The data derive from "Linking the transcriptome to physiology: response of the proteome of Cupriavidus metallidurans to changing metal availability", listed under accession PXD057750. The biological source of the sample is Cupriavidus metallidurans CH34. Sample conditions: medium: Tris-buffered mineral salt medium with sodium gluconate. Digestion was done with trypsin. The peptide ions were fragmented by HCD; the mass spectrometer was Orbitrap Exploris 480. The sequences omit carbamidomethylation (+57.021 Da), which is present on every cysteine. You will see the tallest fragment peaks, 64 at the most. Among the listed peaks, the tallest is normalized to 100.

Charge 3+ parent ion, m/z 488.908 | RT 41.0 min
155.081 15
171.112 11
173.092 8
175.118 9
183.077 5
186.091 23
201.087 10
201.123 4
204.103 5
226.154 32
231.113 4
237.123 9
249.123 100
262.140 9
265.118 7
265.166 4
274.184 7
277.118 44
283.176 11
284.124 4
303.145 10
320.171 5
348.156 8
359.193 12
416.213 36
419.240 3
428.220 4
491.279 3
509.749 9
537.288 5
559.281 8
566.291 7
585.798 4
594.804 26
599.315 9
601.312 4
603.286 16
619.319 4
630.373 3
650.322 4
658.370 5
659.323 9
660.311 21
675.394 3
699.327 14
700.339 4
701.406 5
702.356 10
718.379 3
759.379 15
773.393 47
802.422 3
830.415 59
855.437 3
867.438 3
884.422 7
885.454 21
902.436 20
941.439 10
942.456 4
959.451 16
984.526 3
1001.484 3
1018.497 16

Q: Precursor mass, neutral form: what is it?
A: Evaluating 3 × (m/z − 1.00728) gives 1463.702 Da.

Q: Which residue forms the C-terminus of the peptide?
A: It is aspartate (D).

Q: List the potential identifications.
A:
#1 FEAVYRPADGPKD	99%

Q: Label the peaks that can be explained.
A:
m/z 249.123: a(2)
m/z 277.118: b(2)
m/z 416.213: y(4)
m/z 594.804: y(11)^2
m/z 1018.497: y(9)
m/z 699.327: y(7)
m/z 359.193: y(3)
m/z 283.176: int(GPK)
m/z 262.140: y(2)
m/z 659.323: y(12)^2
m/z 509.749: y(9)^2
m/z 559.281: y(10)^2
m/z 348.156: b(3)
m/z 566.291: int(PADGPK)
m/z 650.322: y(12)-18^2
m/z 585.798: y(11)-18^2
m/z 284.124: int(PAD)
m/z 428.220: y(8)^2
m/z 855.437: y(8)
m/z 419.240: int(VYR)

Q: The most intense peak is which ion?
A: The peak at m/z 249.123 is the ion a(2), which here means the first 2 residues (FE), charge 1+, minus CO.

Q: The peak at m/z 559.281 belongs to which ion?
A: m/z 559.281 corresponds to y(10)^2, i.e. the last 10 residues (VYRPADGPKD), charge 2+.

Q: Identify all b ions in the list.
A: b2 and b3.

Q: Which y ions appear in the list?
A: y2, y3, y4, y7, y8, y9, y10, y11 and y12.